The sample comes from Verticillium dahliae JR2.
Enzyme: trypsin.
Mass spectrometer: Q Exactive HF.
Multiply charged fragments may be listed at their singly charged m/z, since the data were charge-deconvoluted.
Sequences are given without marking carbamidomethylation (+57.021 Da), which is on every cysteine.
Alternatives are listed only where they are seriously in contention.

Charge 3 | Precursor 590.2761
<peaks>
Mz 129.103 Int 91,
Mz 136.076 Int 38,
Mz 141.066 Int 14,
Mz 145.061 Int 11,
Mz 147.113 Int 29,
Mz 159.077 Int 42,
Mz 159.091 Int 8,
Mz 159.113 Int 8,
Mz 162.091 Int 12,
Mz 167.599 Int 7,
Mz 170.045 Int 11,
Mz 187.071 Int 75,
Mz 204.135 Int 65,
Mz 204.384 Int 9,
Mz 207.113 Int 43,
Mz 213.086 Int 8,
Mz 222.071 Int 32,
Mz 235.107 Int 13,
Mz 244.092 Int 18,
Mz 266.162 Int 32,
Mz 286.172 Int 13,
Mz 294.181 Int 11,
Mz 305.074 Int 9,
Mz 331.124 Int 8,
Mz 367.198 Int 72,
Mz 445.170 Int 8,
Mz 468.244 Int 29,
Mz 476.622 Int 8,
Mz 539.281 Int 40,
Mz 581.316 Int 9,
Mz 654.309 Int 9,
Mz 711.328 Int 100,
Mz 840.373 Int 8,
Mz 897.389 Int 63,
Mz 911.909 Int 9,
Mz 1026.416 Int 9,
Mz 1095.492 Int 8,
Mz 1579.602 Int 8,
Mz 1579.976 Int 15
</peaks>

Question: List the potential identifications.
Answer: HKFSVSGEGEGDATYGK [99%]

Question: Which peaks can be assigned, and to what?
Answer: 147.11 = y1, 204.14 = y2, 367.20 = y3, 468.24 = y4, 539.28 = y5, 654.31 = y6, 711.33 = y7, 840.37 = y8, 897.39 = y9, 266.16 = b2, 129.10 = y1-H2O, 581.32 = b5-H2O, 145.06 = internal-SG, 159.08 = internal-GE-CO, 187.07 = internal-GE, 207.11 = internal-FS-CO, 235.11 = internal-FS, 244.09 = internal-GEG, 331.12 = internal-SGEG, 136.08 = Imm-Y